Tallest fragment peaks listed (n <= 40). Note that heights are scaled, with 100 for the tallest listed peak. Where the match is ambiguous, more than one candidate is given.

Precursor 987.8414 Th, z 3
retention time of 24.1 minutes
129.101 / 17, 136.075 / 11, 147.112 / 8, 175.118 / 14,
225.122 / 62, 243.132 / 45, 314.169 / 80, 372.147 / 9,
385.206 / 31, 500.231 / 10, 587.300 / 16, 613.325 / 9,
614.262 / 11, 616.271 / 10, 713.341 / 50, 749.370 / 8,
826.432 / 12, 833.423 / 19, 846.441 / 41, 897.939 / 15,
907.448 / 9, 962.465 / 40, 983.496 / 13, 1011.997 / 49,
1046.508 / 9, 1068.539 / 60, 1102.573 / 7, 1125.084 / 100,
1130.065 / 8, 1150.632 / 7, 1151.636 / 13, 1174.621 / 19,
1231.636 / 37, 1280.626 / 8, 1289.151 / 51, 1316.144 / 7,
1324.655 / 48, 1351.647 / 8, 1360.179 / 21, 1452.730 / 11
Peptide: [Acetyl]-SLAADNVLLVEEGRPATAEHPSAGPVYR - near certain
Formula: C129H205N37O43
Calculated mass: 2960.4992 Da
Backbone bonds with an ion: 14 of 27
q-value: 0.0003
Observed mass: 2960.502 Da
Residues whose order the peaks leave open: S1-L2, G13-E19, P21-Y27
Matched peaks: 1125.084 (y21²⁺) | 314.169 (b3) | 225.122 (b2-H2O) | 1068.539 (y20²⁺) | 1289.151 (y24²⁺) | 713.341 (b7) | 1011.997 (y19²⁺) | 1324.655 (y25²⁺) | 243.132 (b2) | 846.441 (y8) | 962.465 (y18²⁺) | 1231.636 (y23²⁺) | 385.206 (b4) | 1360.179 (y26²⁺) | 1174.621 (y22²⁺) | 833.423 (y16²⁺) | 897.939 (y17²⁺) | 175.118 (y1) | 983.496 (y9) | 826.432 (b8) | 136.075 (immonium Y) | 500.231 (b5) | 372.147 (int. AADN) | 1280.626 (y24-NH3²⁺) | 1316.144 (y25-NH3²⁺)

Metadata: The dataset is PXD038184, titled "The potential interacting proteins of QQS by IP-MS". The sample comes from Arabidopsis thaliana. Sample details: material: anthers; time: flower stage 12-15; extract: immunoprecipitate. Digestion was done with trypsin. Precursors were fragmented using HCD; instrument: LTQ.